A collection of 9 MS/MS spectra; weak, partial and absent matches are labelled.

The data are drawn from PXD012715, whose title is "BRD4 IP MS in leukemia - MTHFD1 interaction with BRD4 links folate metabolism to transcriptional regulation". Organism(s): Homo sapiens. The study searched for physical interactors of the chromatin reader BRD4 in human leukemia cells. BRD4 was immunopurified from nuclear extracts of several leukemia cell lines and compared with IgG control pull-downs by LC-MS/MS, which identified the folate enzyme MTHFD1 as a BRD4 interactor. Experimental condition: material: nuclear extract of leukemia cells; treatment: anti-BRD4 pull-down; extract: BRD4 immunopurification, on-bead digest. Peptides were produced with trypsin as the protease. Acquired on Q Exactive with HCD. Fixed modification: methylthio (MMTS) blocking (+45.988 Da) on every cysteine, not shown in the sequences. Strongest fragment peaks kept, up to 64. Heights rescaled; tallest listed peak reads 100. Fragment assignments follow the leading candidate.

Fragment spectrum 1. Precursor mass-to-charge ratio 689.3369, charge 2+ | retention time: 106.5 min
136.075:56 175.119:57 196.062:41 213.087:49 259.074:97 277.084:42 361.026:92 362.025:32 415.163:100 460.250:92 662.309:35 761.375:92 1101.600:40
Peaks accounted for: 175.119 [y1] | 213.087 [b2-CH4SO] | 259.074 [b2-H2O] | 277.084 [b2] | 415.163 [b4-H2O] | 460.250 [y4] | 662.309 [y6] | 761.375 [y7]
Proposed peptides: {"EM(+15.99)VGALVSDGLDR": "90%"}

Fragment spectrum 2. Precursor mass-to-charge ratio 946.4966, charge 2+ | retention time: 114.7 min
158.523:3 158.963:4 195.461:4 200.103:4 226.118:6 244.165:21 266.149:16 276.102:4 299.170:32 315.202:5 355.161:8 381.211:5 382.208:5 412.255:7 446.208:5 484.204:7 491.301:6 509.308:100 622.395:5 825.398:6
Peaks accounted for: 200.103 [internal AQ] | 226.118 [internal PQ] | 244.165 [y2] | 266.149 [internal PPA] | 276.102 [internal QM(+15.99)] | 299.170 [b3] | 315.202 [y3] | 355.161 [internal PQE] | 382.208 [b4-CH4SO] | 412.255 [y4] | 446.208 [b4] | 484.204 [internal PQEE] | 509.308 [y5] | 622.395 [y6]
Proposed peptides: {"VAQM(+15.99)PQEEVELLPPAPK": "90%"}

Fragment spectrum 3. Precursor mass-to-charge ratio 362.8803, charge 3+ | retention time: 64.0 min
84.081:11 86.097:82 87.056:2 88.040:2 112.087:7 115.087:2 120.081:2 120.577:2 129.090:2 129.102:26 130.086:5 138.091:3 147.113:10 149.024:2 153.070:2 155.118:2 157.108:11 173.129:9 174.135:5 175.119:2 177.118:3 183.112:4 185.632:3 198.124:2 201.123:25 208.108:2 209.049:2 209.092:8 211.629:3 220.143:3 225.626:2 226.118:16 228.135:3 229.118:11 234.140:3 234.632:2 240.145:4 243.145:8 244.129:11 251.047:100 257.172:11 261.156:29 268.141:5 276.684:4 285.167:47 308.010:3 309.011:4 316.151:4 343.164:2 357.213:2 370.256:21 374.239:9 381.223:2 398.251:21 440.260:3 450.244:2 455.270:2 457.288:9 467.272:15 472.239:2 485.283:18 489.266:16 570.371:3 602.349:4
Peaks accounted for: 84.081 [imm. K-NH3] | 86.097 [imm. L/I] | 87.056 [imm. N] | 88.040 [imm. D] | 112.087 [imm. R-NH3] | 129.102 [y1-H2O] | 130.086 [y1-NH3] | 147.113 [y1] | 173.129 [internal LS-CO] | 183.112 [internal LS-H2O] | 201.123 [internal LS] | 228.135 [internal IN] | 229.118 [internal LD] | 234.140 [b4-H2O²⁺] | 234.632 [b4-NH3²⁺] | 243.145 [b4²⁺] | 244.129 [y2-NH3] | 257.172 [a2] | 261.156 [y2] | 268.141 [b2-NH3] | 285.167 [b2] | 316.151 [internal SLD] | 357.213 [y3-NH3] | 370.256 [a3] | 374.239 [y3] | 381.223 [b3-NH3] | 398.251 [b3] | 457.288 [a4] | 467.272 [b4-H2O] | 472.239 [y4-NH3] | 485.283 [b4] | 489.266 [y4] | 602.349 [y5]
Proposed peptides: {"RQLSLDINK": "99%"}

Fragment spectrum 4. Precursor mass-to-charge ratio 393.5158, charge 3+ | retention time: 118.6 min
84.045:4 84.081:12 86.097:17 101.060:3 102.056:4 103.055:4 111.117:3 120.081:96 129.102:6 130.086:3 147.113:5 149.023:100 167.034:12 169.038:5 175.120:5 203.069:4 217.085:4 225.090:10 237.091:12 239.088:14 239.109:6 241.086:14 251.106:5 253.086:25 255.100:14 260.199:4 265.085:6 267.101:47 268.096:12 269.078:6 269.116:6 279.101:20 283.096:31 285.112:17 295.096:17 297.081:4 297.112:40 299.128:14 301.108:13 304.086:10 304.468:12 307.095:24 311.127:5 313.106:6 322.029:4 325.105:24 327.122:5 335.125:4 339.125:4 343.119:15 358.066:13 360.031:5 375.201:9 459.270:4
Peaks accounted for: none
Proposed peptides: unassigned

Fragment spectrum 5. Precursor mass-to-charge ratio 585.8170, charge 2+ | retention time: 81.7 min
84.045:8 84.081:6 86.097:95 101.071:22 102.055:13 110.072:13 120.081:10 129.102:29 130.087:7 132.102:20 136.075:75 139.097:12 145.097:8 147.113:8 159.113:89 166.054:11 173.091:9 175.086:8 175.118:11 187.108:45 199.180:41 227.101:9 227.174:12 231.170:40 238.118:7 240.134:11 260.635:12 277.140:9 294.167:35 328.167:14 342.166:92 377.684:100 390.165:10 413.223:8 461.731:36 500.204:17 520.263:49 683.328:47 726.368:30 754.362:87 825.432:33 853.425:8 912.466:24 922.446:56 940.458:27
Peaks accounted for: none
Proposed peptides: unidentified

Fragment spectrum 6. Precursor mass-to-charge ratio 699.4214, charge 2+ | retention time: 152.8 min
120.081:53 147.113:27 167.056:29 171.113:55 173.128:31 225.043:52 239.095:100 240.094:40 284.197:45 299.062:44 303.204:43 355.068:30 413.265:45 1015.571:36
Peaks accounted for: 147.113 [y1] | 171.113 [b2] | 284.197 [b3] | 303.204 [y3] | 1015.571 [y10]
Proposed peptides: {"LGLVGVNLTLDGVK": "90%"}

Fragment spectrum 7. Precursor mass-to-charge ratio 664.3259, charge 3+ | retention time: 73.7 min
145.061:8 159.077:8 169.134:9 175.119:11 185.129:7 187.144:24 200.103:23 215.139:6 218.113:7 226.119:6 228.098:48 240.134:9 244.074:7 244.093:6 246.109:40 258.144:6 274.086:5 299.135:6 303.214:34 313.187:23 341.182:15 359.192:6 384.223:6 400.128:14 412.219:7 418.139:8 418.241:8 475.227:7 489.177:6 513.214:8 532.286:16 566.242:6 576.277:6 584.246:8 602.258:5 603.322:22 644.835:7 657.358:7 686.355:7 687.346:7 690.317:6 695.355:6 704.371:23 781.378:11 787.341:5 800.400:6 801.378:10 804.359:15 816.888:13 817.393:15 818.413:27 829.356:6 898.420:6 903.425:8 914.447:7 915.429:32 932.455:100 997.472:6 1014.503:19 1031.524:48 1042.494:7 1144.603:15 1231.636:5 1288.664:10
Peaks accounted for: none
Proposed peptides: unidentified

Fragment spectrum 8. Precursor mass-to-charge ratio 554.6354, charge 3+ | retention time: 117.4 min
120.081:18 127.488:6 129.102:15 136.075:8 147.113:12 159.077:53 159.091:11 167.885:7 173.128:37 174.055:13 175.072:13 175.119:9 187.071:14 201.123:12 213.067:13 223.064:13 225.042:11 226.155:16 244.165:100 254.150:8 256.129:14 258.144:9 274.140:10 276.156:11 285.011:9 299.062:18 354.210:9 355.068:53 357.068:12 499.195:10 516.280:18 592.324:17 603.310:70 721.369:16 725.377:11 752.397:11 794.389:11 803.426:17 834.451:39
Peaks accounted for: none
Proposed peptides: no reliable match

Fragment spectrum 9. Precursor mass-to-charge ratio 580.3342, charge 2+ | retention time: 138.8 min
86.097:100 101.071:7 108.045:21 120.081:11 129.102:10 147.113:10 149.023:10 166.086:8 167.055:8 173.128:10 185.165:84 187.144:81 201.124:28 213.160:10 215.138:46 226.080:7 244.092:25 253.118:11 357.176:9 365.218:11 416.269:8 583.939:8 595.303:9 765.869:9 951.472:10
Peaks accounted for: none
Proposed peptides: unknown